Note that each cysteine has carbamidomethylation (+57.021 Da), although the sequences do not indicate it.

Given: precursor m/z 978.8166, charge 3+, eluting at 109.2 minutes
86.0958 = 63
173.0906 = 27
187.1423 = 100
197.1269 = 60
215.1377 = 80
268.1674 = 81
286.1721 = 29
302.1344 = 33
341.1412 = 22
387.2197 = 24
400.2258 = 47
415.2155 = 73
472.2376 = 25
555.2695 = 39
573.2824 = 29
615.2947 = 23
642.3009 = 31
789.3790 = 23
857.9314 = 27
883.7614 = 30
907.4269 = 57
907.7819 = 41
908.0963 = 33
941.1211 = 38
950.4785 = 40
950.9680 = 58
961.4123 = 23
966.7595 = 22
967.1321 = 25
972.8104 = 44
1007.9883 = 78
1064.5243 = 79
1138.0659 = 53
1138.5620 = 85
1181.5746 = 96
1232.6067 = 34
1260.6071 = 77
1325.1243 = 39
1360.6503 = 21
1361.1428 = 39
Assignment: ITAEGTSFLDNAASDVLSDLDRPELER, high
PTMs: none
Elemental formula: C124H200N34O48
Mass error: +0.9 ppm
Matched intensity: 82%
Cleavages seen: 12 of 26
Measured neutral mass: 2933.428 Da
Residues the ladder does not order: N11-A12, A13-D21, R22-R27
Peaks accounted for: 400.2258 (y6++), 857.9314 (y15++), 950.4785 (y17++), 1007.9883 (y18++), 1064.5243 (y19++), 1138.0659 (y20++), 1181.5746 (y21++), 1260.6071 (y23++), 1325.1243 (y24++), 883.7614 (y24+++), 1360.6503 (y25++), 941.1211 (y26+++), 215.1377 (b2), 286.1721 (b3), 415.2155 (b4), 472.2376 (b5), 573.2824 (b6), 197.1269 (b2-H2O), 268.1674 (b3-H2O), 555.2695 (b6-H2O), 642.3009 (b7-H2O), 789.3790 (b8-H2O), 187.1423 (a2), 387.2197 (a4), 972.8104 (precursor-H2O+++), 173.0906 (internal TA), 302.1344 (internal TAE), 86.0958 (immonium L/I), 1138.5620 (y20++ 13C), 1361.1428 (y25++ 13C)

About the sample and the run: Sample species: Haloferax mediterranei ATCC 33500. Sample details: strain: R-4 (ATCC 33500); material: membrane fraction (detergent micelles); genotype: wild type; treatment: anaerobic with 50 mM nitrate (denitrifying); time: 6 days anaerobic incubation; medium: 20% salt water with 0.5% yeast extract; extract: Triton X-100 solubilised membrane proteins; method: reversed-phase peptide LC, positive ESI QTOF, Auto MS/MS. Enzymatic digestion was performed using trypsin. Fragmentation used: CID.